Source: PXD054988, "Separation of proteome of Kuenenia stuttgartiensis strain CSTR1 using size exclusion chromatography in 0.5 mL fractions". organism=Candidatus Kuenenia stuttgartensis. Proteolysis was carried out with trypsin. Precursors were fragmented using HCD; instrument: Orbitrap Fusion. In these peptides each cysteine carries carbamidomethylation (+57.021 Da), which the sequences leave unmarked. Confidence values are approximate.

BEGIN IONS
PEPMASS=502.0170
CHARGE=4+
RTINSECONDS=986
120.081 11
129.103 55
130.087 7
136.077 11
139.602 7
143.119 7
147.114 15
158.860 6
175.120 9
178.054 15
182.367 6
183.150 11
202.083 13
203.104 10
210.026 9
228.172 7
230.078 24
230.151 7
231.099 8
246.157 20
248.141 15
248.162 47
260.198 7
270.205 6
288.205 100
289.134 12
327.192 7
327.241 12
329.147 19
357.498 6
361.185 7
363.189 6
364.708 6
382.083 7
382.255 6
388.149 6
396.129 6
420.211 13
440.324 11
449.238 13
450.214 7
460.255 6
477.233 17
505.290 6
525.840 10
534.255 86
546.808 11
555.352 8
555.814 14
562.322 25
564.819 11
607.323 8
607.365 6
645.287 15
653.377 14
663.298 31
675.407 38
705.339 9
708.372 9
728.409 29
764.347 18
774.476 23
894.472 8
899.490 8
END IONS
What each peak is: [(147.114, "y1"), (248.162, "y2"), (363.189, "y3"), (420.211, "y4"), (477.233, "y5"), (534.255, "y6"), (663.298, "y7"), (764.347, "y8"), (228.172, "b2"), (327.241, "b3"), (440.324, "b4"), (555.352, "b5"), (564.819, "b10 2+"), (129.103, "y1-H2O"), (130.087, "y1-NH3"), (230.151, "y2-H2O"), (645.287, "y7-H2O"), (505.290, "b9-H2O 2+"), (555.814, "b10-H2O 2+")]
Likeliest peptide: KVVIDKENTTITEGGGDTK
How sure: near certain, 99%
Theoretical neutral mass: 2004.0375 Da; Bond coverage: 13 of 18; Precursor neutral mass: 2004.039 Da; Residues whose order the peaks leave open: K1-V2, K6-T10
Apparently also in the isolation window: NDVLINSTK/2 at m/z 502.27, with b2 230.078, b3 329.147, y4 449.238, y5 562.322, y6 675.407, y7 774.476